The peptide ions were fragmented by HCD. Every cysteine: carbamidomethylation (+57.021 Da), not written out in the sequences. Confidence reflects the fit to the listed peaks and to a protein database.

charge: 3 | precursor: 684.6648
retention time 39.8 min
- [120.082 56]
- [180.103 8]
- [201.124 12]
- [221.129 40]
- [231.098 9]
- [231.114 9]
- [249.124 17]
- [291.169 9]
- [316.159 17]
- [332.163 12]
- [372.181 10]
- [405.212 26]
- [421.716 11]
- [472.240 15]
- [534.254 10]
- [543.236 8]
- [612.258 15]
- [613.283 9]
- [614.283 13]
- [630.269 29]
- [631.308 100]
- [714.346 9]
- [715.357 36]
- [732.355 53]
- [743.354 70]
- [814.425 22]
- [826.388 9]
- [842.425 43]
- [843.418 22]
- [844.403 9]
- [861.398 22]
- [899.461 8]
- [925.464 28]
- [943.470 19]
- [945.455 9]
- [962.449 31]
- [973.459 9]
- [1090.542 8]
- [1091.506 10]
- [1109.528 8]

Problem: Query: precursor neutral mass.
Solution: Neutral mass = 3 × (m/z − 1.00728) = 2050.973 Da.

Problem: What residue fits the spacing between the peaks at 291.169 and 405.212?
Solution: A gap of 114.043 fits asparagine (N), residue mass 114.043.

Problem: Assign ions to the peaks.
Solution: y3 +GSK = 291.169, y4 +N = 405.212, y5 +E = 534.254, y6 +P = 631.308, y6 2+ = 316.159, y7 +T = 732.355, y8 +E = 861.398, y9 +T = 962.449, y10 +F = 1109.528, b4 = 543.236, b5 +S = 630.269, b6 +L = 743.354, b6 2+ = 372.181, b7 +V = 842.425, b7 2+ = 421.716, b8 +T = 943.470, b8 2+ = 472.240, b9 +F = 1090.542, y6-NH3 = 614.283, y7-H2O = 714.346, y10-H2O = 1091.506, b5-H2O = 612.258, b8-H2O = 925.464, a6 = 715.357, a7 = 814.425, SL internal = 201.124, TF-CO internal = 221.129, TE internal = 231.098, TF-H2O internal = 231.114, TF internal = 249.124, imm(F) = 120.082

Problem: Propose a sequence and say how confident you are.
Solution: RPCESLVTFTETPENGSK
Posterior probability: 99%

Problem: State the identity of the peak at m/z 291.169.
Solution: The signal at m/z 291.169 is annotated y3: the last 3 residues (GSK), charge 1+.

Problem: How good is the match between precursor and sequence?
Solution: Calculated m/z 684.6616 implies an error of +4.7 ppm.

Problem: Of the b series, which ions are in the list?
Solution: b4, b5, b6, b7, b8 and b9.

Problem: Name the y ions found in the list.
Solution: y3, y4, y5, y6, y7, y8, y9 and y10.